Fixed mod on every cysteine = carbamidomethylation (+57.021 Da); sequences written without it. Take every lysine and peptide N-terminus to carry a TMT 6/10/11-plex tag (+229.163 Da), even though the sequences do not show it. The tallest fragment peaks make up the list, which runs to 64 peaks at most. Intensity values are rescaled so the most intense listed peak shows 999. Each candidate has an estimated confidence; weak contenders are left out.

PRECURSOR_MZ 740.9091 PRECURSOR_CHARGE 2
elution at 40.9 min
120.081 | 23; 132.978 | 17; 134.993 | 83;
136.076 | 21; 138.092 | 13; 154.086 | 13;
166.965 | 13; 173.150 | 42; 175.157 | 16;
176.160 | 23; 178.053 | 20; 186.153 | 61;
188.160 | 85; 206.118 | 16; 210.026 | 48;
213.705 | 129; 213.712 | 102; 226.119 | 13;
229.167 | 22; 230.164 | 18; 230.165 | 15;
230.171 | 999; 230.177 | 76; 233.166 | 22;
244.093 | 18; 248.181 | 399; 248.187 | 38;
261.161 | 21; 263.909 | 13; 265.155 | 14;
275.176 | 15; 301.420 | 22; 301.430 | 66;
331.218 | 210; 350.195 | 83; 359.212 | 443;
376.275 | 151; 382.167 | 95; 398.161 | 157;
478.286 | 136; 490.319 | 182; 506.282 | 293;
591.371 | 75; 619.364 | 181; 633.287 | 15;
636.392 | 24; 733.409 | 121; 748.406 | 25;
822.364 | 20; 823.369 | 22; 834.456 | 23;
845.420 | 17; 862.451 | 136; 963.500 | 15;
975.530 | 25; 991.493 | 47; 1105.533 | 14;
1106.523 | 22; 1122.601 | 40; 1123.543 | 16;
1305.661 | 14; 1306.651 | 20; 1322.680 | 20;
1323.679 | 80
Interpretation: EFLNEENK
How sure: secure
Modifications: only the fixed ones; Error: +4.1 ppm; Intensity explained: 62%; Bond coverage: 7 of 7; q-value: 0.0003; From protein: Formin-like protein 2 (Fmnl2, A2APV2); Position in protein: 124-131
Peak assignments:
F immonium	120.08
whole tag	230.17
FL-CO internal	233.17
NE internal	244.09
FL internal	261.16
a1	331.22
b1	359.21
y1	376.28
a2	478.29
y2	490.32
b2	506.28
a3	591.37
b3	619.36
b4	733.41
y4	748.41
a5	834.46
b5-NH3	845.42
b5	862.45
a6	963.50
y6	975.53
b6	991.49
b7	1105.53
y7	1122.60

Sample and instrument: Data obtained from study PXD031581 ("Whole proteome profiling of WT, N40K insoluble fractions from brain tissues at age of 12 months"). Material from Mus musculus was analysed. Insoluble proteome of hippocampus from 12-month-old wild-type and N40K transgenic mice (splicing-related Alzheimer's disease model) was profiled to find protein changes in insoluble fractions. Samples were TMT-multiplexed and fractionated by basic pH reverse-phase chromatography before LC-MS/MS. Sample conditions: run type: fraction series; material: hippocampus; time: 12 months of age; extract: RIPA-insoluble fraction (8 M urea, 2% SDS); tmt mix: wild type and N40K transgenic; fraction: 34. The digestion used trypsin. The spectra come from Q Exactive HF, and fragmentation was by HCD.